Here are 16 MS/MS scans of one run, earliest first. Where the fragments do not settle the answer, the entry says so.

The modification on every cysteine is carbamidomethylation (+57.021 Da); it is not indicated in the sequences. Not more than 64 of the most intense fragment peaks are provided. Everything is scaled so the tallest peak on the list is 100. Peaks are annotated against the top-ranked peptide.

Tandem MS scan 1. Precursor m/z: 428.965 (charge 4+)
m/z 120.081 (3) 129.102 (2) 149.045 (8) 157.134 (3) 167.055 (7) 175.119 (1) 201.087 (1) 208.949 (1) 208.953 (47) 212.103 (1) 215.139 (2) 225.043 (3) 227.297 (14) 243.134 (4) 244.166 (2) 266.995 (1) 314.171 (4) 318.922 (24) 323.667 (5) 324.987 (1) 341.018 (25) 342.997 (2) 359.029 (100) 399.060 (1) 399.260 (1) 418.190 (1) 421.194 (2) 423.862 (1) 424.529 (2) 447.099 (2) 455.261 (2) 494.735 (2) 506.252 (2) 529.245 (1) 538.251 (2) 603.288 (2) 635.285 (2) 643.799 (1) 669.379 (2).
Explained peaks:
| m/z | ion |
|---|---|
| 129.10 | y1-H2O |
| 215.14 | a2 |
| 243.13 | b2 |
| 314.17 | b3 |
| 494.74 | y8++ |
| 506.25 | y9-CH4SO++ |
| 529.25 | y9-H2O++ |
| 538.25 | y9++ |
| 635.29 | y11-NH3++ |
| 643.80 | y11++ |
| 669.38 | y5 |
Peptide candidates:
1. LEAIPNSGM[Oxidation]DHTQRK, probability 90%

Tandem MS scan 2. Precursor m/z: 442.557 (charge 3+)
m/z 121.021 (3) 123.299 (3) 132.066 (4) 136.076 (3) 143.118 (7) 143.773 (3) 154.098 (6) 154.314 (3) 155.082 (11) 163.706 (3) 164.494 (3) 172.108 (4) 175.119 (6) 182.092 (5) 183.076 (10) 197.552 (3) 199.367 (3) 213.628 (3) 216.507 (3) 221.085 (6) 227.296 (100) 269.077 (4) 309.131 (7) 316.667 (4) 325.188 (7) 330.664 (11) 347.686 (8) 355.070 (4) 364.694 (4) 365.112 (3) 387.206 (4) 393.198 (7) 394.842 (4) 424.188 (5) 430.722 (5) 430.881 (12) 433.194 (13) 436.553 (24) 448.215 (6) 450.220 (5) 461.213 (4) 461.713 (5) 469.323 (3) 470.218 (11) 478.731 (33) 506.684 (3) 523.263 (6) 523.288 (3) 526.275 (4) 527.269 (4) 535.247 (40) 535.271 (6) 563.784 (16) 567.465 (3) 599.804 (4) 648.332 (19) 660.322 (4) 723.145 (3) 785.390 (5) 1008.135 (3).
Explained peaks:
| m/z | ion |
|---|---|
| 172.11 | a2 |
| 175.12 | y1 |
| 182.09 | b2-H2O |
| 183.08 | b2-NH3 |
| 309.13 | GNH internal |
| 330.66 | b7-H2O++ |
| 387.21 | b8-H2O++ |
| 393.20 | y7++ |
| 430.72 | b9-H2O++ |
| 436.55 | p-H2O+++ |
| 448.22 | y4 |
| 450.22 | y8++ |
| 470.22 | y9-NH3++ |
| 478.73 | y9++ |
| 523.26 | b6-H2O |
| 535.25 | y5 |
| 535.27 | y10++ |
| 563.78 | y11++ |
| 648.33 | y6 |
| 660.32 | b7-H2O |
| 785.39 | y7 |
Peptide candidates:
1. QAGLGNHLSGSER, probability 99%

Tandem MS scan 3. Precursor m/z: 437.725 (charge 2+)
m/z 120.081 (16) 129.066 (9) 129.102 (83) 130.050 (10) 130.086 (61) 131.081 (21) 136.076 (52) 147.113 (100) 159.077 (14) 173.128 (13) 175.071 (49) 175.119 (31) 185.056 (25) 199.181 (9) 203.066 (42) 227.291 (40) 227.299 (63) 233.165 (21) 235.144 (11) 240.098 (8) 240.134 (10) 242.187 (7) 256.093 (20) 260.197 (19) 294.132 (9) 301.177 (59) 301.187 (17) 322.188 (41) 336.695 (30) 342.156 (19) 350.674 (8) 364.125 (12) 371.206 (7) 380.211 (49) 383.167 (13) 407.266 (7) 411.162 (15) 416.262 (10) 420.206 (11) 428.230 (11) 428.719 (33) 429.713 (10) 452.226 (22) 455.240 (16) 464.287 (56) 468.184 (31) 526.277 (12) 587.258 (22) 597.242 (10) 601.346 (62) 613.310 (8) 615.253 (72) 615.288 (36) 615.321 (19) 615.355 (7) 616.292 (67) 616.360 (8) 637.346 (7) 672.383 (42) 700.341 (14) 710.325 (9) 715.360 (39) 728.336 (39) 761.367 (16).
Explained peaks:
| m/z | ion |
|---|---|
| 120.08 | immonium F |
| 129.10 | y1-H2O |
| 130.09 | y1-NH3 |
| 131.08 | SA-CO internal |
| 147.11 | y1 |
| 159.08 | SA internal |
| 175.07 | a2 |
| 185.06 | b2-H2O |
| 203.07 | b2 |
| 242.19 | y2-H2O |
| 256.09 | b3-H2O |
| 260.20 | y2 |
| 301.18 | y5++ |
| 336.70 | y6++ |
| 342.16 | HGF internal |
| 371.21 | y7-H2O++ |
| 380.21 | y7++ |
| 383.17 | a4 |
| 407.27 | y3 |
| 411.16 | b4 |
| 428.72 | p-H2O++ |
| 455.24 | HGFL internal |
| 464.29 | y4 |
| 468.18 | b5 |
| 587.26 | a6 |
| 597.24 | b6-H2O |
| 601.35 | y5 |
| 615.25 | b6 |
| 672.38 | y6 |
| 700.34 | a7 |
| 710.33 | b7-H2O |
| 728.34 | b7 |
Peptide candidates:
1. DSAHGFLK, probability 99%

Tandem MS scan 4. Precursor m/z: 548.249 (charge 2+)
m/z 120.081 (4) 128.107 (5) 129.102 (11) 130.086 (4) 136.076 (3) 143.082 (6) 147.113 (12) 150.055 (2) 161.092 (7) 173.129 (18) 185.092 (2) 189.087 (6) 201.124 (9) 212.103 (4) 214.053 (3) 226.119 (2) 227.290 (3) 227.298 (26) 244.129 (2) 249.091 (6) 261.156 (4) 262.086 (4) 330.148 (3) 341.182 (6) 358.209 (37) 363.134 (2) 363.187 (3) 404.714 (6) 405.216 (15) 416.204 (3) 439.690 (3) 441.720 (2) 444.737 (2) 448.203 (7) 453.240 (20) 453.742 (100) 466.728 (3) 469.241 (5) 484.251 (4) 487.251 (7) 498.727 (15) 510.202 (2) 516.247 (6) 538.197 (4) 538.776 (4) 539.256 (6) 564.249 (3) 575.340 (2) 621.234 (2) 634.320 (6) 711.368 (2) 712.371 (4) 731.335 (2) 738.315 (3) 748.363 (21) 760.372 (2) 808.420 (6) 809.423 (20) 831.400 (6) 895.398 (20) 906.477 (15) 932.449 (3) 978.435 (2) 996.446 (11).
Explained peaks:
| m/z | ion |
|---|---|
| 129.10 | y1-H2O |
| 130.09 | y1-NH3 |
| 147.11 | y1 |
| 363.19 | y3 |
| 516.25 | p-CH4SO++ |
| 575.34 | y5 |
Peptide candidates:
1. M[Oxidation]DEEIVSEK, probability 90%
Apparently also in the isolation window: VTM[Oxidation]NFEPNK, 2+, precursor 548.26. Ions: b2 201.12, y2 261.16, y3 358.21, y4 487.25, y5 634.32, b6 738.32, y6 748.36, y7 895.40, y8 996.45

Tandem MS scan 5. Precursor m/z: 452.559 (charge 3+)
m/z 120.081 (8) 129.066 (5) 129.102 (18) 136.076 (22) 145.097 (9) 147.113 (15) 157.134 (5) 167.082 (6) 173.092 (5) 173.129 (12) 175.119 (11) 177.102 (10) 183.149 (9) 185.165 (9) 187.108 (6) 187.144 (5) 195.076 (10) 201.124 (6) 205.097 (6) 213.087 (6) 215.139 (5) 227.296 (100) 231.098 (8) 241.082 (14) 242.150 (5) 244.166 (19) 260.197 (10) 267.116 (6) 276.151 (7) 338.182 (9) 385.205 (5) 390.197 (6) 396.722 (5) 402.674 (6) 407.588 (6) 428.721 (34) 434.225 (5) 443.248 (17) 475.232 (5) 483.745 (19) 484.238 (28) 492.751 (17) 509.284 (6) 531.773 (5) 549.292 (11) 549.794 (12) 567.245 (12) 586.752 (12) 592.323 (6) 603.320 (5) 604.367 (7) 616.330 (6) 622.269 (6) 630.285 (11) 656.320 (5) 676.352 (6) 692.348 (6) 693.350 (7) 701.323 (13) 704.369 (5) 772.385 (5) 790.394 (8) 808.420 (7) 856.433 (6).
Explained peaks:
| m/z | ion |
|---|---|
| 129.10 | y1-H2O |
| 147.11 | y1 |
| 231.10 | a2 |
| 241.08 | b2-H2O |
| 244.17 | y2 |
| 385.21 | y6++ |
| 396.72 | y7-CH4SO++ |
| 428.72 | y7++ |
| 483.75 | y8-H2O++ |
| 484.24 | y8-NH3++ |
| 492.75 | y8++ |
| 509.28 | y4 |
| 549.29 | y9++ |
| 549.79 | y9++ isotope |
| 592.32 | y5-CH4SO |
| 656.32 | y5 |
| 856.43 | y7 |
Peptide candidates:
1. EELQSLM[Oxidation]HQPK, probability 99%

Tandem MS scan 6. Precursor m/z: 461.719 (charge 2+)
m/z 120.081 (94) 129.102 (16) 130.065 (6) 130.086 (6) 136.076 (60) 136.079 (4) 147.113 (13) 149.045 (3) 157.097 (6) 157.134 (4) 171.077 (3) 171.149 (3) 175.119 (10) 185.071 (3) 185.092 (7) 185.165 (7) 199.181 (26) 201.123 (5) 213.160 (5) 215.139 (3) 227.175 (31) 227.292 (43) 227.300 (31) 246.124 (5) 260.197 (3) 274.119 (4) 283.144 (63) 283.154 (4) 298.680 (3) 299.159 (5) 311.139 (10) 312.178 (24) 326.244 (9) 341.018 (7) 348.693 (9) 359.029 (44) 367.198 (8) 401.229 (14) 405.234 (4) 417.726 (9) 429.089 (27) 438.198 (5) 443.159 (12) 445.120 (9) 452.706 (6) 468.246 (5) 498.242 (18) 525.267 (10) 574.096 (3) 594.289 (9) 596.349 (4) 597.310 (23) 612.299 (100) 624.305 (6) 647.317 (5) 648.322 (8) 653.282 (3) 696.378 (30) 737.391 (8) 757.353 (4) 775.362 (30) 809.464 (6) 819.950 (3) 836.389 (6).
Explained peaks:
| m/z | ion |
|---|---|
| 120.08 | immonium F |
| 129.10 | y1-H2O |
| 130.09 | y1-NH3 |
| 136.08 | immonium Y |
| 147.11 | y1 |
| 283.14 | a2 |
| 311.14 | b2 |
| 367.20 | y3 |
| 468.25 | y4 |
| 525.27 | y5 |
| 594.29 | y6-H2O |
| 612.30 | y6 |
| 757.35 | y7-H2O |
| 775.36 | y7 |
Peptide candidates:
1. FYSGTGYK, probability 99%

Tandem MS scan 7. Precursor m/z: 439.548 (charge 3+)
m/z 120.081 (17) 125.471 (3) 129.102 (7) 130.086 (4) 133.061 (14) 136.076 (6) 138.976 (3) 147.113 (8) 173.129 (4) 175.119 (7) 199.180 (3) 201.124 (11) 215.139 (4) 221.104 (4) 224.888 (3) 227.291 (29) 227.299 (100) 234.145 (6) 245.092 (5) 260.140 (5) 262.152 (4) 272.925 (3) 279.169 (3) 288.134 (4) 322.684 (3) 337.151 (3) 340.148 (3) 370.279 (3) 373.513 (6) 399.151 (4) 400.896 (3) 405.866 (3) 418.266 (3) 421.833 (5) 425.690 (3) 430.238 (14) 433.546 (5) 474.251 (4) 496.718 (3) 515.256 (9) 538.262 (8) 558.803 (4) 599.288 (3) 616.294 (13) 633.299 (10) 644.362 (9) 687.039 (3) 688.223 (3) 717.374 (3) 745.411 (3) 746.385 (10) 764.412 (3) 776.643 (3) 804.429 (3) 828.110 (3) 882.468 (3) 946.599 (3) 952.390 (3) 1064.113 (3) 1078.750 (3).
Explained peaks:
| m/z | ion |
|---|---|
| 129.10 | y1-H2O |
| 130.09 | y1-NH3 |
| 147.11 | y1 |
| 201.12 | y4-NH3++ |
| 234.15 | y2 |
| 260.14 | a2 |
| 288.13 | b2 |
| 322.68 | y6++ |
| 405.87 | y10+++ |
| 418.27 | y4 |
| 433.55 | p-H2O+++ |
| 515.26 | y9++ |
| 599.29 | y10-H2O++ |
| 644.36 | y6 |
| 745.41 | y7 |
| 882.47 | y8 |
| 952.39 | b8-H2O |
Peptide candidates:
1. TWM[Oxidation]HTPEALSK, probability 99%

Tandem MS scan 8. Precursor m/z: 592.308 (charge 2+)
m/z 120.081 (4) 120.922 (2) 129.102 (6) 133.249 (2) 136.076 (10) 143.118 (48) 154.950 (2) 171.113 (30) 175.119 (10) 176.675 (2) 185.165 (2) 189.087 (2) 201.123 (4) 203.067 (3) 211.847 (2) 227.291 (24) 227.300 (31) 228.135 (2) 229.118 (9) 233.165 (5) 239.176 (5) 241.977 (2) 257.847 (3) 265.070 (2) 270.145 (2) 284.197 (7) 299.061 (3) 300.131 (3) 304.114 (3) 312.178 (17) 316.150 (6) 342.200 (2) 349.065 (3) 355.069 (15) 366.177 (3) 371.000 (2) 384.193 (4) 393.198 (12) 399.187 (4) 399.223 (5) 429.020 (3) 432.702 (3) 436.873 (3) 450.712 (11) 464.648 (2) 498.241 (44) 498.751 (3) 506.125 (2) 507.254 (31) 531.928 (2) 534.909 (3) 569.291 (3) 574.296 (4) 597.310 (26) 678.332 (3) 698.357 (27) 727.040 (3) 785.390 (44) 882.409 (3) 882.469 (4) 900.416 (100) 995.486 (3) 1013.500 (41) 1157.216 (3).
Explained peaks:
| m/z | ion |
|---|---|
| 143.12 | a2 |
| 171.11 | b2 |
| 175.12 | y1 |
| 189.09 | ST internal |
| 201.12 | TV internal |
| 203.07 | DS internal |
| 229.12 | ID internal |
| 284.20 | b3 |
| 304.11 | DST internal |
| 312.18 | y2 |
| 316.15 | IDS internal |
| 342.20 | IID internal |
| 384.19 | y7-H2O++ |
| 393.20 | y7++ |
| 399.22 | b4 |
| 450.71 | y8++ |
| 498.24 | y4 |
| 507.25 | y9++ |
| 569.29 | b6-H2O |
| 597.31 | y5 |
| 698.36 | y6 |
| 785.39 | y7 |
| 882.41 | y8-H2O |
| 900.42 | y8 |
| 995.49 | y9-H2O |
| 1013.50 | y9 |
Peptide candidates:
1. GIIDSTVGEHR, probability 99%

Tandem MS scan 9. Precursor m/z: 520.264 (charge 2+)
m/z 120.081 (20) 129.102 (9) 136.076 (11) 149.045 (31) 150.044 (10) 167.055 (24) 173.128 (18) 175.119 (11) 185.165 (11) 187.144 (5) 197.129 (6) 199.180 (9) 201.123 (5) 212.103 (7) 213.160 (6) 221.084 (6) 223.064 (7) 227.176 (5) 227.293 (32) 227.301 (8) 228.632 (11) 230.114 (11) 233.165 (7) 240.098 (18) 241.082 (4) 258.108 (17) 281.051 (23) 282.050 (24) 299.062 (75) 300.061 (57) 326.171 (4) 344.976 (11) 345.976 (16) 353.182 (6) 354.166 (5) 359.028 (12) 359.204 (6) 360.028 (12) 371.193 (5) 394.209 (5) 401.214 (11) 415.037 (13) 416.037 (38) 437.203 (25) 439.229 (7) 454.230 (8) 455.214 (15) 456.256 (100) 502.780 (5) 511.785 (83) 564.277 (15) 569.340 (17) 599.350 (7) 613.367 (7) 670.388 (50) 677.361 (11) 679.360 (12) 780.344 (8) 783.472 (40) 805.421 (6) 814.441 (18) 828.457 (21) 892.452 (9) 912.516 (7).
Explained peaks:
| m/z | ion |
|---|---|
| 120.08 | immonium F |
| 136.08 | immonium Y |
| 175.12 | y1 |
| 394.21 | y6-H2O++ |
| 401.21 | y3 |
| 564.28 | y4 |
| 677.36 | y5 |
| 805.42 | y6 |
| 892.45 | y7 |
Peptide candidates:
1. FSQLYPER, probability 90%
Apparently also in the isolation window: QEITLPPSR, 2+, precursor 520.79. Ions: b2 258.11, y3 359.20, b3 371.19, y4 456.26, y5 569.34, y6 670.39, y7 783.47, y8 912.52

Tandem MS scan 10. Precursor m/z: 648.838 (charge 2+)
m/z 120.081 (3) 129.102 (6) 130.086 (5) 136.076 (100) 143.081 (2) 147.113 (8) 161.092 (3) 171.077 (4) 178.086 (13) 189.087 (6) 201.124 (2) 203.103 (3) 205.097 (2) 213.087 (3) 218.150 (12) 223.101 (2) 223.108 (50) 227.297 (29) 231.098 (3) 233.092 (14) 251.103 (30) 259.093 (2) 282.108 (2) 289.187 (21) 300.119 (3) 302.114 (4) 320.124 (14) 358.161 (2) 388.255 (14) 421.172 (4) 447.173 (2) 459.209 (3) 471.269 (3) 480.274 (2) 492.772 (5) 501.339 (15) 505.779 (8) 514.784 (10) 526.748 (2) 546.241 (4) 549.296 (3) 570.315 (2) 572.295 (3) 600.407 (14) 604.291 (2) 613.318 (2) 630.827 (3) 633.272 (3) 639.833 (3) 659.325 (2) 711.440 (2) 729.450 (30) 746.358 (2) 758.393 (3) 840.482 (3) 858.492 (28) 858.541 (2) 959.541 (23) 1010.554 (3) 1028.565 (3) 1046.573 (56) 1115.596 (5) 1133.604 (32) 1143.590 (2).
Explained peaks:
| m/z | ion |
|---|---|
| 129.10 | y1-H2O |
| 130.09 | y1-NH3 |
| 136.08 | immonium Y |
| 143.08 | AA internal |
| 147.11 | y1 |
| 161.09 | ST-CO internal |
| 171.08 | ST-H2O internal |
| 189.09 | ST internal |
| 201.12 | y2-NH3 |
| 203.10 | TE-CO internal |
| 213.09 | TE-H2O internal |
| 218.15 | y2 |
| 223.11 | a2 |
| 231.10 | TE internal |
| 233.09 | b2-H2O |
| 251.10 | b2 |
| 259.09 | EE internal |
| 289.19 | y3 |
| 320.12 | b3-H2O |
| 358.16 | EEV internal |
| 388.26 | y4 |
| 421.17 | b4-H2O |
| 447.17 | STEE internal |
| 459.21 | TEEV internal |
| 471.27 | y9-H2O++ |
| 480.27 | y9++ |
| 501.34 | y5 |
| 514.78 | y10-H2O++ |
| 600.41 | y6 |
| 639.83 | p-H2O++ |
| 711.44 | y7-H2O |
| 729.45 | y7 |
| 840.48 | y8-H2O |
| 858.49 | y8 |
| 959.54 | y9 |
| 1028.57 | y10-H2O |
| 1046.57 | y10 |
| 1115.60 | y11-H2O |
| 1133.60 | y11 |
Peptide candidates:
1. YSSTEEVLVAAK, probability 99%

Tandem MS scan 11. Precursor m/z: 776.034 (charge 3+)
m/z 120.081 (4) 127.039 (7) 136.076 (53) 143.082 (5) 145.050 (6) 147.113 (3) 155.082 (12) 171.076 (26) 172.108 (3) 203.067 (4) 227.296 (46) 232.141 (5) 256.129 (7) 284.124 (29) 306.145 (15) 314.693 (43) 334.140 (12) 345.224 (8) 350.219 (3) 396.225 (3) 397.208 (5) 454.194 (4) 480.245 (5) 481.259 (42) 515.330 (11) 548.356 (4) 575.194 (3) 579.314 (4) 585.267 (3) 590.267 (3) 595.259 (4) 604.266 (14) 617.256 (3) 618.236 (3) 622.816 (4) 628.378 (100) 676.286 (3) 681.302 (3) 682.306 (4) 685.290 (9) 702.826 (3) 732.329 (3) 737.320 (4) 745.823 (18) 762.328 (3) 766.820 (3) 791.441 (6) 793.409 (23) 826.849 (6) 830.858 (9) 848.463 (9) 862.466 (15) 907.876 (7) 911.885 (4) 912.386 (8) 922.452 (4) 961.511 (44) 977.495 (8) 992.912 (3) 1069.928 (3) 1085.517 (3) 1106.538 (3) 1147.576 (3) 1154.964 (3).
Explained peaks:
| m/z | ion |
|---|---|
| 136.08 | immonium Y |
| 147.11 | y1 |
| 350.22 | b3 |
| 397.21 | y7++ |
| 548.36 | b5 |
| 702.83 | b12++ |
| 793.41 | y7 |
| 922.45 | y8 |
| 1085.52 | y9 |
Peptide candidates:
1. VIHVVTSEM[Oxidation]DNYEPGVYTEK, probability 90%
Apparently also in the isolation window: SDENEDPSVVGEFK, 2+, precursor 776.34. Ions: b2 203.07, y4 480.25, b5 575.19, y5 579.31, y8 862.47, y9 977.50, y10 1106.54

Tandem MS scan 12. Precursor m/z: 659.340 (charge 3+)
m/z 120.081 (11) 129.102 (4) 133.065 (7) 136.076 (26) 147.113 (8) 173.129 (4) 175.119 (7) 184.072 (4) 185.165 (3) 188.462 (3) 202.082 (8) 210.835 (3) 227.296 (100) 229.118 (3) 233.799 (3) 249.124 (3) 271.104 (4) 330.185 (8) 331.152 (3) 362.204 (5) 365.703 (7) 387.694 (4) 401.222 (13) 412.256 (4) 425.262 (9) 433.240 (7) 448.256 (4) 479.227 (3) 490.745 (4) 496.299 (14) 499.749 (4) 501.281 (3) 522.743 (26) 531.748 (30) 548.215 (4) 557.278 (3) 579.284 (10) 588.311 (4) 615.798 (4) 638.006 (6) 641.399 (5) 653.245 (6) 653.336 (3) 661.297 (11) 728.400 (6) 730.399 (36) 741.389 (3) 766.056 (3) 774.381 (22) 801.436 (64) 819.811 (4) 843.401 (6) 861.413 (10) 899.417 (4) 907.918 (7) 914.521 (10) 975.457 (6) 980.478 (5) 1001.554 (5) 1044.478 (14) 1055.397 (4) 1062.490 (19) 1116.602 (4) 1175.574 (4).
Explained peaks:
| m/z | ion |
|---|---|
| 136.08 | immonium Y |
| 175.12 | y1 |
| 184.07 | SN-H2O internal |
| 202.08 | SN internal |
| 330.19 | y5++ |
| 331.15 | b5++ |
| 365.70 | y6++ |
| 387.69 | b6++ |
| 401.22 | y7++ |
| 425.26 | y3 |
| 479.23 | b8-H2O++ |
| 496.30 | y4 |
| 501.28 | y9++ |
| 522.74 | b9-H2O++ |
| 531.75 | b9++ |
| 548.22 | b4 |
| 579.28 | b10-H2O++ |
| 638.01 | p-CH4SO+++ |
| 653.34 | p-H2O+++ |
| 661.30 | b5 |
| 730.40 | y6 |
| 774.38 | b6 |
| 801.44 | y7 |
| 843.40 | b7-H2O |
| 861.41 | b7 |
| 914.52 | y8 |
| 975.46 | b8 |
| 1001.55 | y9 |
| 1044.48 | b9-H2O |
| 1062.49 | b9 |
| 1175.57 | b10 |
Peptide candidates:
1. RDM[Oxidation]ELLSNSLAAYAHIR, probability 99%

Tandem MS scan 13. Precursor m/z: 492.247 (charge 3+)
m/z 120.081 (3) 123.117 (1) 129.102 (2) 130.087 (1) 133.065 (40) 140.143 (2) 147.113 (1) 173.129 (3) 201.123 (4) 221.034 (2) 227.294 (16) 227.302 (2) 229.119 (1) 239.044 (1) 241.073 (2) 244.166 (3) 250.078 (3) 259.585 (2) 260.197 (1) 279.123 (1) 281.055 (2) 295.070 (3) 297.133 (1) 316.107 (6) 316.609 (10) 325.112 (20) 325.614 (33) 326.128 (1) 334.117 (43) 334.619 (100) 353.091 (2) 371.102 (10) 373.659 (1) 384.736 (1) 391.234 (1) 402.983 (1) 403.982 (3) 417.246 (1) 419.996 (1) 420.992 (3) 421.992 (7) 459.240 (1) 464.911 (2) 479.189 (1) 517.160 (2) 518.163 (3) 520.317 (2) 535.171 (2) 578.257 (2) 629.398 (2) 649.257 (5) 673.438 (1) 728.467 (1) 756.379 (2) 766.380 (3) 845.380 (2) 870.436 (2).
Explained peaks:
| m/z | ion |
|---|---|
| 120.08 | immonium F |
| 129.10 | y1-H2O |
| 130.09 | y1-NH3 |
| 147.11 | y1 |
| 244.17 | y2 |
| 391.23 | y3 |
| 479.19 | b4-H2O |
| 578.26 | b5-H2O |
| 766.38 | y6 |
Peptide candidates:
1. ETHEVLDM[Oxidation]LFPK, probability 90%

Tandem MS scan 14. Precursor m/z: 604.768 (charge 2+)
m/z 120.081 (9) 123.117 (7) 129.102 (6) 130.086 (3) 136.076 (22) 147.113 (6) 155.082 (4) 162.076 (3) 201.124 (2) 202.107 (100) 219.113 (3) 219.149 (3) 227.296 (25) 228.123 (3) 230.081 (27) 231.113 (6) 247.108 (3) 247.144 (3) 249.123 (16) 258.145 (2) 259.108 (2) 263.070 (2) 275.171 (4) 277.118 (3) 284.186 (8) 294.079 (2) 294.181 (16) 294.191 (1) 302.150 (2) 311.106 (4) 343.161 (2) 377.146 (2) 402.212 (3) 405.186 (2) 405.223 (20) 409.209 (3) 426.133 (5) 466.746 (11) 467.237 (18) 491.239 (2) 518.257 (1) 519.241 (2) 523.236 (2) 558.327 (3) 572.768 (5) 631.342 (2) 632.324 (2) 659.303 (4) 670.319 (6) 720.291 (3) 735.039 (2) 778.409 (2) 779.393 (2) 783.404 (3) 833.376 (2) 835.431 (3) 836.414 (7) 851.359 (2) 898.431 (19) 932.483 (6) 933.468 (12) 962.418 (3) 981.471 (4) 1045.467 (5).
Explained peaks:
| m/z | ion |
|---|---|
| 120.08 | immonium F |
| 129.10 | y1-H2O |
| 130.09 | y1-NH3 |
| 136.08 | immonium Y |
| 147.11 | y1 |
| 247.11 | b2-CH4SO |
| 294.18 | y2 |
| 311.11 | b2 |
| 343.16 | DIN internal |
| 377.15 | NFD internal |
| 409.21 | y3 |
| 426.13 | b3 |
| 491.24 | y8-CH4SO++ |
| 523.24 | y8++ |
| 572.77 | p-CH4SO++ |
| 670.32 | y5 |
| 783.40 | y6 |
| 851.36 | b7-CH4SO |
| 898.43 | y7 |
| 981.47 | y8-CH4SO |
| 1045.47 | y8 |
Peptide candidates:
1. YM[Oxidation]DINFDFK, probability 98%

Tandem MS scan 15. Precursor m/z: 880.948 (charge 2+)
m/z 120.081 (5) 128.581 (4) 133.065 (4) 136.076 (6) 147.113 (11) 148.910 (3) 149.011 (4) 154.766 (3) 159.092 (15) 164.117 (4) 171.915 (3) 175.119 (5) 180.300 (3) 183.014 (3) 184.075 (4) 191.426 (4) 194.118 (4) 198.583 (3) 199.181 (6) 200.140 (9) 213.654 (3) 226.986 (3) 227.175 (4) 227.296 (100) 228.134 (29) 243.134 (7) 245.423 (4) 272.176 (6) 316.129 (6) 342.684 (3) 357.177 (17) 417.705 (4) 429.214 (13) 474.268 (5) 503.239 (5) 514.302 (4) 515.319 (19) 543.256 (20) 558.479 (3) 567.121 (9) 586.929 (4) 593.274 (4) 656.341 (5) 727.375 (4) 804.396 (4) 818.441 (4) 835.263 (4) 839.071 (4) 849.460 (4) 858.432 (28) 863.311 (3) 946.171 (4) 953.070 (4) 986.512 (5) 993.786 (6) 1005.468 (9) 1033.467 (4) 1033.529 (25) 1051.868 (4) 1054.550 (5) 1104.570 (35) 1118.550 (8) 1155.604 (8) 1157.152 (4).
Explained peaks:
| m/z | ion |
|---|---|
| 147.11 | y1 |
| 159.09 | immonium W |
| 243.13 | b2 |
| 429.21 | b3 |
| 503.24 | y9++ |
| 858.43 | y8 |
| 1005.47 | y9 |
| 1054.55 | y10-CH4SO |
| 1118.55 | y10 |
| 1155.60 | y11-CH4SO |
Peptide candidates:
1. LEWLTLM[Oxidation]PNASNLDK, probability 75%

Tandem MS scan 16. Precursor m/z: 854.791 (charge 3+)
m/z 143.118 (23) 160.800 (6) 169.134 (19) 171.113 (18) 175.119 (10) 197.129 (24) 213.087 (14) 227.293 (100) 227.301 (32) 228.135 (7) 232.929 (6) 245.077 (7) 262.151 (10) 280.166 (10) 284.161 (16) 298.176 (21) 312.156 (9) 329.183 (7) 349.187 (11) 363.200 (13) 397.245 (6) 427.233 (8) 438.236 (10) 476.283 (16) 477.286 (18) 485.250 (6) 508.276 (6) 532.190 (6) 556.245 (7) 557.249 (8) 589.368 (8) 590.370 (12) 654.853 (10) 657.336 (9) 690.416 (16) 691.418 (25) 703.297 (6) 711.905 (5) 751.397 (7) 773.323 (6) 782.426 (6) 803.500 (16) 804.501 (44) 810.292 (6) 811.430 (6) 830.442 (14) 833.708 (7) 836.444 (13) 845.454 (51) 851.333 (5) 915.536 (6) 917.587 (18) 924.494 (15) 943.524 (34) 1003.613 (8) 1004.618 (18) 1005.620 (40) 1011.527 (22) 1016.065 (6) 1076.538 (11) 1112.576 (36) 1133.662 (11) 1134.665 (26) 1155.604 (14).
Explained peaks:
| m/z | ion |
|---|---|
| 175.12 | y1 |
| 228.14 | GGL internal |
| 280.17 | PVT-H2O internal |
| 284.16 | b3 |
| 298.18 | PVT internal |
| 312.16 | PDV internal |
| 397.25 | b4 |
| 427.23 | y7++ |
| 485.25 | y3 |
| 508.28 | PDVPV internal |
| 654.85 | y12++ |
| 657.34 | y5 |
| 830.44 | b9 |
| 915.54 | a10 |
| 924.49 | y8 |
| 943.52 | b10 |
| 1011.53 | y9 |
| 1112.58 | y10 |
| 1155.60 | b12 |
Peptide candidates:
1. SPVLTFAGGLPDVPVTSAPVTAFYR, probability 99%

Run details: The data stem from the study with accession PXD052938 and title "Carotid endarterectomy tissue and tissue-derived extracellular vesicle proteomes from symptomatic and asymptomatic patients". The sample is from Homo sapiens. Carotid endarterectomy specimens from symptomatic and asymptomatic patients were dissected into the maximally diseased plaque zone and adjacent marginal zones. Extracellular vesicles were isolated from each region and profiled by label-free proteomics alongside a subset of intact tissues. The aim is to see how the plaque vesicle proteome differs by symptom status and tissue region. Tissue was pulverised and extracted in RIPA buffer. EVs were isolated by collagenase digestion, size exclusion chromatography and density gradient ultracentrifugation. Digestion used the PreOmics iST kit (Lys-C/trypsin). Label-free LC-MS/MS was run on an Orbitrap Exploris 480. The enzyme used for digestion was trypsin. Acquired on Orbitrap Exploris 480 with HCD.